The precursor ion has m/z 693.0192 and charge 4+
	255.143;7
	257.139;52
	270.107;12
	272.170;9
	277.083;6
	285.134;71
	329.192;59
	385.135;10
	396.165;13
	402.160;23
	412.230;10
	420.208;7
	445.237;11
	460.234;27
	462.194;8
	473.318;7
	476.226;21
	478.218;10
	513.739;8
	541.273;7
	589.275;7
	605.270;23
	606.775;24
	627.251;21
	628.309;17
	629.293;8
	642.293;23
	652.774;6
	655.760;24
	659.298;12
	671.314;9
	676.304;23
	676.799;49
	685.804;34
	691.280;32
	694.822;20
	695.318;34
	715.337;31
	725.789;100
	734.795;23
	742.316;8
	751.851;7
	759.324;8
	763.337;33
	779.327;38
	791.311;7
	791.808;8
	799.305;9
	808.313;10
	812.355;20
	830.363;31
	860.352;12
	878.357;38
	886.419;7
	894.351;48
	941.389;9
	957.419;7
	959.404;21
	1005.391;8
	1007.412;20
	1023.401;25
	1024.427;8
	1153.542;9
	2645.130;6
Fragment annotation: y2 = 272.170, y3 = 329.192, y4 = 476.226, y5 = 605.270, y7 = 779.327, y8 = 894.351, y9 = 1023.401, b2 = 285.134, b8 = 886.419, b11^2+ = 627.251, b12^2+ = 655.760, b13^2+ = 691.280, b14^2+ = 734.795, b15^2+ = 808.313, y2-17 = 255.143, y4-64 = 412.230, y5-64 = 541.273, y6-64 = 628.309, y7-64 = 715.337, y8-64 = 830.363, y9-64 = 959.404, y9-18 = 1005.391, b3-18 = 396.165, b9-98^2+ = 478.218, b10-98^2+ = 513.739, b12-98^2+ = 606.775, b13-98^2+ = 642.293, b14-98^2+ = 685.804, b14-18^2+ = 725.789, b15-98^2+ = 759.324, b15-18^2+ = 799.305, a2 = 257.139, internal EM(ox) = 277.083
Peptide matches: {"HFESTGRAS(ph)AEGASM(ox)MEDSSEM(ox)GPR": "55%", "HFEST(ph)GRASAEGASM(ox)M(ox)EDSSEMGPR": "30%", "HFES(ph)TGRASAEGASM(ox)MEDSSEM(ox)GPR": "10%"}
The site of the modification is ambiguous.
Precursor neutral mass: 2768.048 Da

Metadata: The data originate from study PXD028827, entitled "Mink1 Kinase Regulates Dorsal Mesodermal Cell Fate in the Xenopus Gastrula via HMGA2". Species: Xenopus tropicalis. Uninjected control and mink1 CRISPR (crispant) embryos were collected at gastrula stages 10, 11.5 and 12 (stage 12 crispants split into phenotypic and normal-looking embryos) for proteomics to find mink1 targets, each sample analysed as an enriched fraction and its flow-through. Experimental condition: material: whole embryo lysate, soluble fraction; genotype: mink1 crispant; treatment: Cas9 with mink1 sgRNA injection; time: stage 12. The spectra were recorded on LTQ Orbitrap Elite.